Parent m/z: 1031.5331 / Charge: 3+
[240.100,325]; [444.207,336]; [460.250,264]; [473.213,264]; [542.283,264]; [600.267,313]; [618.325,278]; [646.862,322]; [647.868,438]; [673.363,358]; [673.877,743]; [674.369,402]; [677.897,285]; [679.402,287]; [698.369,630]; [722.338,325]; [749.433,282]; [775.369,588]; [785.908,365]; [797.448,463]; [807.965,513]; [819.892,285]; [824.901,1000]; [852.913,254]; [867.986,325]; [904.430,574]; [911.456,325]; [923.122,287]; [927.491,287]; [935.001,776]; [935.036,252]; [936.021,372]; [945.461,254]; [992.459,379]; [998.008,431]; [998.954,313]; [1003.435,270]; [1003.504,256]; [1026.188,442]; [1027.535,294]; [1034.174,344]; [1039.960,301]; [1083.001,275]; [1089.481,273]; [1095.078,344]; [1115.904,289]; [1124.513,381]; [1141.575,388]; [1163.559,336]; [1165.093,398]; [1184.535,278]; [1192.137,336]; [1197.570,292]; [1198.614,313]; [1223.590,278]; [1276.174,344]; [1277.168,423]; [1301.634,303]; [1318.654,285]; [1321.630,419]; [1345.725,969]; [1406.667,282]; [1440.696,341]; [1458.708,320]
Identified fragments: 749.433 is y7 | 1141.575 is y22^2 | 1276.174 is y25^2 +GVL | 542.283 is b5 | 698.369 is b7 +GV | 998.008 is b20^2
Proposed sequence: ELGEIGVLGPTIHGYGC[+57.0215]AGISYVGYGLLAR
Certainty: 0.40
Next best: ELGELGVLGPTIHGYGC[+57.0215]AGISYVGYGLLAR (0.20)
These differ only by I and L, which have the same mass.
Neutral mass: 3091.577 Da

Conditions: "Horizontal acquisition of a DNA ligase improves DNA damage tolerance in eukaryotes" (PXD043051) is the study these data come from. Origin (species): Adineta vaga. Sample conditions: material: whole animal soluble protein extract. Proteins were cut into peptides with trypsin. The peptides were measured on timsTOF Pro.